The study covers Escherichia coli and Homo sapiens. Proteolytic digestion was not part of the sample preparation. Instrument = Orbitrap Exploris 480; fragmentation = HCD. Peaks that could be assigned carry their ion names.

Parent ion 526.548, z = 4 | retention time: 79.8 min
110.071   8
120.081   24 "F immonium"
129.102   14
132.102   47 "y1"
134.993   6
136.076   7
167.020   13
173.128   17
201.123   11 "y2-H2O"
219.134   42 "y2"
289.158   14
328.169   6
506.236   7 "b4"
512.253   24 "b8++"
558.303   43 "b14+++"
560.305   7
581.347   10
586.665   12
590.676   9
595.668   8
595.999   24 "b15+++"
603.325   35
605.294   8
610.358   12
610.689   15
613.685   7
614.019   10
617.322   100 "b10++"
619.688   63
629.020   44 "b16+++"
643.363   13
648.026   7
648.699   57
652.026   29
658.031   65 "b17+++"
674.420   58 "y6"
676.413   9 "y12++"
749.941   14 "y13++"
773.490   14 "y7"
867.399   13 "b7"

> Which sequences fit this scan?
1. DSRFVFDRPLPVSRLVSL | confident

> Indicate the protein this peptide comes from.
Proteasome subunit alpha type-1 (PSMA1, P25786, Homo sapiens), residues 94 to 111.

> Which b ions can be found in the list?
b4, b7, b8, b10, b14, b15, b16 and b17.

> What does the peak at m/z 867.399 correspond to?
For m/z 867.399, the assignment is b7: the first 7 residues (DSRFVFD), charge 1+.